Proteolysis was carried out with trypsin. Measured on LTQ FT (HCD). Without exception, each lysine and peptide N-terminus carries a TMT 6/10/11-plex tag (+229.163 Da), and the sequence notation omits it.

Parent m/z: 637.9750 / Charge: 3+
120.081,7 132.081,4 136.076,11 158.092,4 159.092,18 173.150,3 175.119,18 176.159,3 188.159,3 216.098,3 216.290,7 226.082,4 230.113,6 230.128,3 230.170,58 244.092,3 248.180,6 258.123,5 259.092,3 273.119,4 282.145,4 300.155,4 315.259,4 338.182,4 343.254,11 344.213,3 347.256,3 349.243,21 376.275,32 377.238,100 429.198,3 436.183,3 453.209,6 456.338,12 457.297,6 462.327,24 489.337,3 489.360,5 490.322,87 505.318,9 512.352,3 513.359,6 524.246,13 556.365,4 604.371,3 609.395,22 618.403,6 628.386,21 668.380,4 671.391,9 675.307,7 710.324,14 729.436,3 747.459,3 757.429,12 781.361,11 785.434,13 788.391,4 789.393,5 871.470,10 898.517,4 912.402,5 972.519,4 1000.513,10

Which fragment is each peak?
136.076 imm Y; 158.092 y1-NH3+; 159.092 imm W; 175.119 y1+; 230.170 intact tag; 273.119 y2-NH3+; 315.259 a1+; 343.254 b1+; 436.183 y3-NH3+; 453.209 y3+; 456.338 b2+; 513.359 b3+; 524.246 y4+; 628.386 b4+; 710.324 y5+; 729.436 a5+; 757.429 b5+; 781.361 y6+; 871.470 b6+; 912.402 y7+; 972.519 a7+; 1000.513 b7+

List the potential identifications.
LLGDENEMAWAYDR - 0.99